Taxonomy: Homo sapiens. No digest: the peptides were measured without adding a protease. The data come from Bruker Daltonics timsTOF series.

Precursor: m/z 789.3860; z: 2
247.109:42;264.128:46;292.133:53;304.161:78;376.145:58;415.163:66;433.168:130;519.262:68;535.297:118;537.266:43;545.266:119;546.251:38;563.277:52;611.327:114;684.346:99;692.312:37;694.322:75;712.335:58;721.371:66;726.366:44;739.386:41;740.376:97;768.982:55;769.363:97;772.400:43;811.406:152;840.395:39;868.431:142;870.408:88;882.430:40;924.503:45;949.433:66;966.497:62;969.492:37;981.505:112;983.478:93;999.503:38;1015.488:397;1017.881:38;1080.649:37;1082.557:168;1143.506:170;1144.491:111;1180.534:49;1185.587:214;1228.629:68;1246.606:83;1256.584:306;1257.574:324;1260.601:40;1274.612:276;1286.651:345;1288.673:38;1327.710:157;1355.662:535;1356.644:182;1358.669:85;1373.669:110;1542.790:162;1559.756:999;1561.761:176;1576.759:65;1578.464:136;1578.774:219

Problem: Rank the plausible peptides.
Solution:
- QYTGLFEQHGLVW	99%

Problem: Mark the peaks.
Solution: y2 304.161; y5 611.327; y6 739.386; y7 868.431; y8 1015.488; y10 1185.587; y11 1286.651; b2 292.133; b5 563.277; b11 1274.612; b12 1373.669; b3-NH3 376.145; b4-NH3 433.168; b5-H2O 545.266; b5-NH3 546.251; b8-H2O 949.433; b10-H2O 1143.506; b10-NH3 1144.491; b11-H2O 1256.584; b11-NH3 1257.574; b12-H2O 1355.662; b12-NH3 1356.644; a2 264.128; a11 1246.606

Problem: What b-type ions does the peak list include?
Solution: b2, b5, b11 and b12.

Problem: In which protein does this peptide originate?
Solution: Arf-GAP with Rho-GAP domain, ANK repeat and PH domain-containing protein 1 (ARAP1, Q96P48), residues 22 to 34.

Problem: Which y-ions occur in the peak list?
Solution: y2, y5, y6, y7, y8, y10 and y11.

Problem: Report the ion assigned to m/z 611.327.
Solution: Assignment for m/z 611.327: y5, i.e. the last 5 residues (HGLVW), charge 1+.